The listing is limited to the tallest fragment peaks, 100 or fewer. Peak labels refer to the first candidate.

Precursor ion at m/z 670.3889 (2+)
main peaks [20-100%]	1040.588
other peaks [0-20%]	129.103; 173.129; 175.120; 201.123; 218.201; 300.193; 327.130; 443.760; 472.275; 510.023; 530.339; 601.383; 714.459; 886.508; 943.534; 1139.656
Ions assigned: 173.13 a2, 175.12 y1, 201.12 b2, 300.19 b3, 327.13 PGGD internal, 443.76 y8 2+, 472.28 y9 2+, 530.34 y4, 601.38 y5, 714.46 y6, 886.51 y8, 943.53 y9, 1040.59 y10, 1139.66 y11
First choice: TVVPGGDLAKVQR (prob. 99%)
Formula: C58H102N18O18 | Calculated mass: 1338.7619 Da | Mass error: +1.0 ppm | Backbone bonds with an ion: 8 of 12 | Observed mass: 1338.763 Da

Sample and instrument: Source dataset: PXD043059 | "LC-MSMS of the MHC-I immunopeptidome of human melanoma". The sample was prepared from Homo sapiens. The peptides under study were measured in the absence of a protease digestion step. Measured on orbitrap.